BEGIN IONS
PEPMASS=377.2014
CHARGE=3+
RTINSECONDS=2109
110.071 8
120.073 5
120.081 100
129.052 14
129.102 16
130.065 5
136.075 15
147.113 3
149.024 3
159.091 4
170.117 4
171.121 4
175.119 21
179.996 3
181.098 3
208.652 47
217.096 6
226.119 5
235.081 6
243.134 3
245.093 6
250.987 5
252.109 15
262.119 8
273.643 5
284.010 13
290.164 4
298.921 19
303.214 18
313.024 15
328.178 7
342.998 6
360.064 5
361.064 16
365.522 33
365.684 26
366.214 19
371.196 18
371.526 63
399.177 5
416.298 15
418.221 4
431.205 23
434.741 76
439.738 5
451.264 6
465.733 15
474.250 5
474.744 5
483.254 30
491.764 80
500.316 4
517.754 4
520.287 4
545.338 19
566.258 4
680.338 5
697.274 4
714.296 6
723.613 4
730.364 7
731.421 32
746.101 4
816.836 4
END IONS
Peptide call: FNHWELKGV 0.80
Precursor neutral mass: 1128.582 Da
Annotation: immonium H 110.07; immonium F 120.08; immonium W 159.09; y4 2+ 208.65; int. EL 243.13; b2-NH3 245.09; b2 262.12; y7 3+ 290.16; y8 3+ 328.18; y6 2+ 366.21; precursor-H2O 3+ 371.20; precursor-NH3 3+ 371.53; b3 399.18; y4 416.30; y7 2+ 434.74; y8-NH3 2+ 483.25; y8 2+ 491.76; y5 545.34; b5-NH3 697.27; b5 714.30; y6 731.42

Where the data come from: Taxon: Homo sapiens. Which fragmentation method? HCD.